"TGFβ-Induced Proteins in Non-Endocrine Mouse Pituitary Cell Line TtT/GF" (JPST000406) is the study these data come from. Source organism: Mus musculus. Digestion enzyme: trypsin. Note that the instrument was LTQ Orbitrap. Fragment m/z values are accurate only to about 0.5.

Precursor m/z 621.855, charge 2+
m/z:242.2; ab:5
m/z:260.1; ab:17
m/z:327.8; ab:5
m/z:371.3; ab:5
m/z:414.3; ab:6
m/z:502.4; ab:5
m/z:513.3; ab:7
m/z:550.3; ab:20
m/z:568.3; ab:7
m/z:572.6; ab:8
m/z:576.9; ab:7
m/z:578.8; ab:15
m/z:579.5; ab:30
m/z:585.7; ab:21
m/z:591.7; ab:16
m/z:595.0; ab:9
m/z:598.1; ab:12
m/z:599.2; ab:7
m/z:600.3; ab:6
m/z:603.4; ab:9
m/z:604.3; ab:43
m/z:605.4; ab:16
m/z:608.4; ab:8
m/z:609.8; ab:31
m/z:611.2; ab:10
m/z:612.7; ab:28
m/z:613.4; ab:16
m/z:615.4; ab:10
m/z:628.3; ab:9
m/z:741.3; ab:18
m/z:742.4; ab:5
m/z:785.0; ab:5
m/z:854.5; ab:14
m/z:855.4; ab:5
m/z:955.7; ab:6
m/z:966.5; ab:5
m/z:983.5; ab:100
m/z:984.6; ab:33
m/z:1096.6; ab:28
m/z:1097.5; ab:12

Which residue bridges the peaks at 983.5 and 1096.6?
The interval measures 113.1 and matches leucine or isoleucine (L/I), residue mass 113.1.

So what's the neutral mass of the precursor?
(m/z − 1.00728) × 2 = 1241.695 Da.

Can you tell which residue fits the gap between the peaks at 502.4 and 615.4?
The residue matching the gap of 113.0 is leucine or isoleucine (L/I), residue mass 113.1.

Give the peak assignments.
260.1 y2 +LK, 502.4 y4 +LE, 615.4 y5 +I, 414.3 b3 +RQE, 513.3 b4 +V, 628.3 b5 +D, 741.3 b6 +I, 854.5 b7 +L, 983.5 b8 +E, 1096.6 b9 +L, 242.2 y2-H2O, 611.2 b5-NH3, 966.5 b8-NH3, 612.7 p-H2O^2, 742.4 b6 M+1, 855.4 b7 M+1, 984.6 b8 M+1, 1097.5 b9 M+1

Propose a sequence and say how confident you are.
RQEVDILELK
Est. probability: 0.99